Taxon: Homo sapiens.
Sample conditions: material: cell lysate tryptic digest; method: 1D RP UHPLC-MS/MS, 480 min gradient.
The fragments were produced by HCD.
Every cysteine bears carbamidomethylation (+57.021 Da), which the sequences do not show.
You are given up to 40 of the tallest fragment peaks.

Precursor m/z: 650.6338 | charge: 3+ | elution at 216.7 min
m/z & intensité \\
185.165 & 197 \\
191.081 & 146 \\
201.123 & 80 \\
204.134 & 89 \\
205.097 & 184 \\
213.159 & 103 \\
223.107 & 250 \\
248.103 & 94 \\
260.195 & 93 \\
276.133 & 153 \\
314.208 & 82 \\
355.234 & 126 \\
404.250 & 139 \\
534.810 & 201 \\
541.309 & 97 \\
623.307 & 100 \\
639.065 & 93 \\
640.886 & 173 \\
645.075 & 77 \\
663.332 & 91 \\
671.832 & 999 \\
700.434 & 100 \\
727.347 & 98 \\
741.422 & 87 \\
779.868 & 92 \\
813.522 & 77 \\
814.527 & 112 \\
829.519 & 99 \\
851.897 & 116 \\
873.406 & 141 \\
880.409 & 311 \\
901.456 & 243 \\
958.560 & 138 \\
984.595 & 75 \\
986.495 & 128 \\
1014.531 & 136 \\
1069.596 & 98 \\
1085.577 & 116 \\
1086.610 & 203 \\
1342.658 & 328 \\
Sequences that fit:
  [Carbamyl]-FGGSSEPCALCSLHSIGK | confident
Modifications: carbamylation on the N-terminus
Share of listed intensity explained: 52%
Bonds covered: 12 of 17
From protein: Macrophage migration inhibitory factor (MIF, P14174)
Position in protein: 50-67
Observed mass: 1948.880 Da
Residues whose order the peaks leave open: G3-S4, S5-E6, S12-L13, S15-I16, G17-K18
Annotation: 191.081 is b1 | 201.123 is internal SL | 204.134 is y2 | 248.103 is b2 | 404.250 is y4 | 541.309 is y5 | 623.307 is y11 2+ | 671.832 is y12 2+ | 727.347 is y13-H2O 2+ | 741.422 is y7 | 779.868 is y14 2+ | 851.897 is y16 2+ | 880.409 is y17 2+ | 901.456 is y8 | 1014.531 is y9 | 1085.577 is y10 | 1342.658 is y12